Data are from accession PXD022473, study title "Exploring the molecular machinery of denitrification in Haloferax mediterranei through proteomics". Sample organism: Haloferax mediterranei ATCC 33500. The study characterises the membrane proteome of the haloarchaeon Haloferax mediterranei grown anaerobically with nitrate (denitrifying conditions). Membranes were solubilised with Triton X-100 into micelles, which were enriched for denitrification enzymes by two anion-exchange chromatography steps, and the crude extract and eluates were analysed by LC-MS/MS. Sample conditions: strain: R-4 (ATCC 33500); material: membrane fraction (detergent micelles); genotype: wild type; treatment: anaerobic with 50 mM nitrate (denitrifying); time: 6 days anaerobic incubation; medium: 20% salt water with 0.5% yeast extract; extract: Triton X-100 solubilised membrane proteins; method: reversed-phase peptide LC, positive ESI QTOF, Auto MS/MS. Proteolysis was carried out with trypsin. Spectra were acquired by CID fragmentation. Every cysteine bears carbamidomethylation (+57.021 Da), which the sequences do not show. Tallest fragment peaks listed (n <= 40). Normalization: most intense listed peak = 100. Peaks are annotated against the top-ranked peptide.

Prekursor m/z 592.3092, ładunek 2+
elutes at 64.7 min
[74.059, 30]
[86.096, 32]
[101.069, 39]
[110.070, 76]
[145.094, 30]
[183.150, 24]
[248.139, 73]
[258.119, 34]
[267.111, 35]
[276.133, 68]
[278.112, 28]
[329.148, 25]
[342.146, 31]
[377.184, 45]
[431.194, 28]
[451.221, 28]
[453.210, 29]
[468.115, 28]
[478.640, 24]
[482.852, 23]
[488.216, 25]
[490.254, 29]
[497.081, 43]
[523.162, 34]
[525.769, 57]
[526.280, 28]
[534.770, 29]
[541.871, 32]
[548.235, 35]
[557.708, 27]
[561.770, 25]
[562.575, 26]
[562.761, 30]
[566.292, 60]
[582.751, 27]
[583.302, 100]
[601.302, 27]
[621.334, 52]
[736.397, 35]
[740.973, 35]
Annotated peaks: 453.210 y4+, 566.292 y5+, 736.397 y7+, 276.133 b2+, 377.184 b3+, 534.770 b10++, 258.119 b2-H2O+, 431.194 b4-NH3+, 488.216 b5-NH3+, 601.302 b6-NH3+, 490.254 b9-H2O++, 525.769 b10-H2O++, 101.069 a1+, 248.139 a2+, 583.302 parent-H2O++, 267.111 internal-EH, 74.059 imm T, 86.096 imm L/I, 110.070 imm H
Leading candidate: QFTAGILEHAP (99%)
Monoisotopic mass: 1182.6033 Da
Explained intensity: 57%
Bonds covered: 6 of 10
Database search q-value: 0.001
Organism: Haloferax mediterranei